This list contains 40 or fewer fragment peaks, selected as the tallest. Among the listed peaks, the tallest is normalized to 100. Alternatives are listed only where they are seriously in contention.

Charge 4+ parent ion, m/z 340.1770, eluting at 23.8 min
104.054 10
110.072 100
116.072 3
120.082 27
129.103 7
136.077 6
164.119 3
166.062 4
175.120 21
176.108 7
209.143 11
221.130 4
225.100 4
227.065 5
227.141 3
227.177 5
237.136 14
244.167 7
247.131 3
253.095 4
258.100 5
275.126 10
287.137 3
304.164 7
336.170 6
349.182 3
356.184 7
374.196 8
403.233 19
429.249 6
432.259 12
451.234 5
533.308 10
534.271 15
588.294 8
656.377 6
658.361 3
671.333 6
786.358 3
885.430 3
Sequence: VHHVVDHMVER
Match confidence: firm
Runners-up: none close
Modified residues: none; Formula: C58H92N20O16S; Theoretical neutral mass: 1356.6721 Da; Bonds covered: 9 of 10; Protein: D-lactate dehydrogenase (cytochrome) (DLD1, A0A1D8PGR9); Position in protein: 494-504; Neutral mass: 1356.679 Da; Residues whose order the peaks leave open: V1-H2
Ions assigned: 175.120 is y1 | 304.164 is y2 | 403.233 is y3 | 534.271 is y4 | 671.333 is y5 | 336.170 is y5^2 | 786.358 is y6 | 885.430 is y7 | 237.136 is b2 | 374.196 is b3 | 287.137 is y2-NH3 | 356.184 is b3-H2O | 209.143 is a2 | 225.100 is int(DH-CO) | 247.131 is int(HH-CO) | 253.095 is int(DH) | 275.126 is int(HH) | 451.234 is int(HVVD) | 104.054 is immonium M | 110.072 is immonium H

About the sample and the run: The material is from Candida albicans. Recorded for this sample: material: isolated mitochondria; extract: FASP trypsin digest. The sample was digested using trypsin. Instrument and fragmentation method: LTQ Orbitrap Elite, HCD.